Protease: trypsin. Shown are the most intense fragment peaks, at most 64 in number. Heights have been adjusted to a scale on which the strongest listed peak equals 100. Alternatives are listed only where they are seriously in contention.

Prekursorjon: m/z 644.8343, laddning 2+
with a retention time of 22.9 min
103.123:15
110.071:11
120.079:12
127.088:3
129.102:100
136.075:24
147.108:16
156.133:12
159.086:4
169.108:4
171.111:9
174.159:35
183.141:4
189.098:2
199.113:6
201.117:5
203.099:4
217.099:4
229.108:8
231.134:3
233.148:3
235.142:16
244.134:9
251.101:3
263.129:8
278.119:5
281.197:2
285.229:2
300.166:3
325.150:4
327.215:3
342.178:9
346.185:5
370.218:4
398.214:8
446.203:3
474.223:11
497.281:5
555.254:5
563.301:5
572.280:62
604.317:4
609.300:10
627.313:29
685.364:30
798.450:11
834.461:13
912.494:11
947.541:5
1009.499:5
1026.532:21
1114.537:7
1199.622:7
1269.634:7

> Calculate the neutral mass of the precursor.
Neutral mass = 2 × (m/z − 1.00728) = 1287.654 Da.

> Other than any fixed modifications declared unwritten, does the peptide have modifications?
No modifications to list.

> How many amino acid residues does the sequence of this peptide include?
11 residues long.

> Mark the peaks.
y5 at 572.280, y6 at 685.364, Imm-Y at 136.075, y9 at 1026.532, a2 at 235.142, y8 at 912.494, y7 at 798.450, internal NNL at 342.178, y3 at 346.185, y5-17 at 555.254, y9-17 at 1009.499, b5 at 604.317

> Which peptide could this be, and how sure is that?
VYNNLLPEGNR
Conf.: 0.99

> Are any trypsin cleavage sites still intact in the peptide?
No missed sites.

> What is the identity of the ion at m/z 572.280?
The signal at m/z 572.280 is annotated y5: the last 5 residues (PEGNR), charge 1+.

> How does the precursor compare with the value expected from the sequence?
The mass error is -2.4 ppm, as the calculated m/z is 644.8359.